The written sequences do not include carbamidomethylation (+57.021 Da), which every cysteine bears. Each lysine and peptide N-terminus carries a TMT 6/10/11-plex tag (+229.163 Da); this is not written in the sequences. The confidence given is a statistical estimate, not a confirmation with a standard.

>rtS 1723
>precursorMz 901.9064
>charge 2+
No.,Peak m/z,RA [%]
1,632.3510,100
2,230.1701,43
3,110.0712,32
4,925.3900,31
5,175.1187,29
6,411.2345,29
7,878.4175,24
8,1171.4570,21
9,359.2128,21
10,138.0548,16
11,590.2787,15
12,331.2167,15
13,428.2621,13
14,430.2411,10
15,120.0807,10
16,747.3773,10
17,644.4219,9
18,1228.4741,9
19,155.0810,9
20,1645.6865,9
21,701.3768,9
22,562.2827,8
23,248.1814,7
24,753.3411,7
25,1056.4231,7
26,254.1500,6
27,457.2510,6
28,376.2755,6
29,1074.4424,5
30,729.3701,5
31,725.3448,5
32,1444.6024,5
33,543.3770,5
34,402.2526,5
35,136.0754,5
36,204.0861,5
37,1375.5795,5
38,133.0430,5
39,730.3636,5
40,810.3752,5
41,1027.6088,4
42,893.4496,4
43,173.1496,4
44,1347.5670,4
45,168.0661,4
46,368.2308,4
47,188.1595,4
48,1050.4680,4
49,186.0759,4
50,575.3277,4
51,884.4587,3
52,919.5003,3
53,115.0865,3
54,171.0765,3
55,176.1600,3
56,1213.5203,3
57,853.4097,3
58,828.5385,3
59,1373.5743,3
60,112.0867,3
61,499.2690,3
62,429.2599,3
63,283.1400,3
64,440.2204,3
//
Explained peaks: 632.35 is y6 | 230.17 is intact tag | 925.39 is b6 | 175.12 is y1 | 411.23 is y4-NH3 | 878.42 is y8 | 1171.46 is b8 | 359.21 is b1 | 590.28 is b3 | 331.22 is a1 | 428.26 is y4 | 120.08 is immonium F | 747.38 is y7 | 1228.47 is b9 | 155.08 is PG internal | 562.28 is a3 | 753.34 is b4 | 1056.42 is b7 | 254.15 is PGV internal | 729.37 is y7-H2O | 725.34 is a4 | 1444.60 is y13 | 402.25 is a2 | 136.08 is immonium Y | 133.04 is immonium C(cam) | 810.38 is b5 | 1050.47 is y10 | 575.33 is y5 | 1213.52 is y11 | 1373.57 is y12 | 112.09 is immonium R-NH3
First choice: EACYGDMDGFPGVR
Estimated confidence: 0.99
Competing matches: -
Modified residues: only the fixed ones; Molecular formula: C74[13C]4H116N19[15N]O25S2; Mass error: +0.9 ppm; Matched intensity: 70%; Bonds covered: 11 of 13; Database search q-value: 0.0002; Protein match: Brevican core protein (BCAN, Q96GW7); Protein's organism: Homo sapiens; Observed mass: 1801.798 Da

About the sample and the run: Organism of origin: Homo sapiens. Sample details: material: vitreous humor. For digestion, trypsin was used. MS instrument: Orbitrap Exploris 480 | fragmentation: HCD.